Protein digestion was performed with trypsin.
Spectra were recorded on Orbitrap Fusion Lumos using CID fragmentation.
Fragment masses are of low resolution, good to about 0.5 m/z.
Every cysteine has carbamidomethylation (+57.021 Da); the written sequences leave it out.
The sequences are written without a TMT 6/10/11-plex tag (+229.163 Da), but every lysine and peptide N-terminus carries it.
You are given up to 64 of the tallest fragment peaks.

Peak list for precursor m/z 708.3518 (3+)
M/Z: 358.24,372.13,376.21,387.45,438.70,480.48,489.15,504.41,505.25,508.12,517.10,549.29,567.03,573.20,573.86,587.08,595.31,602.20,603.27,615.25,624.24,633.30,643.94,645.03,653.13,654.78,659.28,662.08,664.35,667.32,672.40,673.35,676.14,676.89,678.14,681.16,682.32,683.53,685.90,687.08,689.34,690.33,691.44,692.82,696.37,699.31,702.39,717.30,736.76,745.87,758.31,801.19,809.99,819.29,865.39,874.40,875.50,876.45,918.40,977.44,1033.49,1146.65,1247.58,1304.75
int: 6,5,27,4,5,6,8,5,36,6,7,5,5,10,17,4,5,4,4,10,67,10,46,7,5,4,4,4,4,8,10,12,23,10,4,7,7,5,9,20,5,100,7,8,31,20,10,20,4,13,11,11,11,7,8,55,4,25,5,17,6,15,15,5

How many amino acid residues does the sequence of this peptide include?
15 amino acid residues.

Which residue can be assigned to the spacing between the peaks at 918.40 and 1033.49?
The observed gap, 115.09, agrees with the residue mass of aspartate (D), 115.03.

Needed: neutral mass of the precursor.
The calculation (m/z − 1.00728) × 3 returns 2122.034 Da.

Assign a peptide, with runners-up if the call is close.
QSQGQCDLTGEGQEK
Certainty: 0.99
Lower-ranked matches: none in contention

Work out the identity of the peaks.
y(4) (690.33), b(9)^2 (624.24), b(14)^2 (874.40), b(10)-H2O^2 (643.94), y(2) (505.25), y(1) (376.21), y(6) (876.45), b(11)^2 (717.30), b(8)^2 (573.86), y(7) (977.44), b(9) (1247.58), b(12)^2 (745.87), y(4)-NH3 (673.35), b(13)^2 (809.99), b(5) (758.31), b(9)-H2O^2 or y(3)-H2O (615.25), y(4)-H2O (672.40), y(3) (633.30), b(3) (573.20), precursor-H2O^3 (702.39), b(14)-H2O^2 (865.39), y(7)^2 (489.15), y(5) (819.29), y(4)+i (691.44), b(7)^2 (517.10), b(7)-H2O^2 (508.12), b(7) (1033.49), y(6)^2 (438.70), b(6) (918.40), b(12)-H2O^2 (736.76)